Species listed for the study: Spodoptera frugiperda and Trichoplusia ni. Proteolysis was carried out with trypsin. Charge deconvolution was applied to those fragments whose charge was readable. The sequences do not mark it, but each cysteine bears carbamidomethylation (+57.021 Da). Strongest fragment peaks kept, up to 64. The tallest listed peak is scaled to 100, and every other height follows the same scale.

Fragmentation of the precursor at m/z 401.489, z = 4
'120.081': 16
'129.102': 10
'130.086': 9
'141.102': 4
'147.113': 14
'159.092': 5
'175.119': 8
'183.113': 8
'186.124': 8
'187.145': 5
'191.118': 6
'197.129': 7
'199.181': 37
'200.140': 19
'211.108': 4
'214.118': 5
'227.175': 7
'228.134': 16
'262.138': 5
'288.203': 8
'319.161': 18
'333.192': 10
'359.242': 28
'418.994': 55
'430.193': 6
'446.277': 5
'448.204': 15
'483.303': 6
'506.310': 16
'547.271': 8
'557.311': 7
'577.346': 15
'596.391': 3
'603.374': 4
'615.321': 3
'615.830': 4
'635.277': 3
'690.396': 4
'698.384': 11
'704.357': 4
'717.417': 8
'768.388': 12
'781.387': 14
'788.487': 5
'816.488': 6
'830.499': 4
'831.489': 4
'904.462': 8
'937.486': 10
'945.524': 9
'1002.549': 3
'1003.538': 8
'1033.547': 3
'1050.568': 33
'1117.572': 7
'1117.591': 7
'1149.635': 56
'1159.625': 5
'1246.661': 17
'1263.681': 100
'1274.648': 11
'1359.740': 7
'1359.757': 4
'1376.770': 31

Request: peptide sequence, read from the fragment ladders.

The precursor, m/z 401.489 with charge state 4+, has neutral mass 1601.927 Da.

y-ion ladder, read starting at the C-terminus, from H2O plus a proton (19.018):
y1 147.113: +128.095 = K
y2 262.138: +115.025 = D
y3 319.161: +57.023 = G
y4 448.204: +129.043 = E
y5 547.271: +99.067 = V
y7 781.387: +234.116 = a gap that could be A + Y, or F + S, or H + P
y8 937.486: +156.099 = R
y9 1050.568: +113.082 = L/I
y10 1149.635: +99.067 = V
y11 1263.681: +114.046 = N
y12 1376.770: +113.089 = L/I
Remainder from the last y ion to MH+: 226.16 = maybe L/I + L/I

Partial sequence: [226.16]LNVLR[234.116]VEGDK. I and L are not distinguished.

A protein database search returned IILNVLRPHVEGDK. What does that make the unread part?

226.16 Da is II, whose residues add up to 226.168.
234.116 Da is PH, whose residues add up to 234.112.
The whole peptide comes to 1601.925 Da, against 1601.927 measured.

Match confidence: 0.99
Peaks accounted for: 129.102: y1-18; 130.086: y1-17; 147.113: y1; 186.124: NV-28 internal; 199.181: a2; 200.140: LN-28 internal; 214.118: NV internal; 227.175: b2; 228.134: LN internal; 262.138: y2; 319.161: y3; 430.193: y4-18; 448.204: y4; 483.303: NVLR internal; 547.271: y5; 635.277: PHVEGD internal; 781.387: y7; 937.486: y8; 1033.547: y9-17; 1050.568: y9; 1149.635: y10; 1246.661: y11-17; 1263.681: y11; 1359.740: y12-17; 1376.770: y12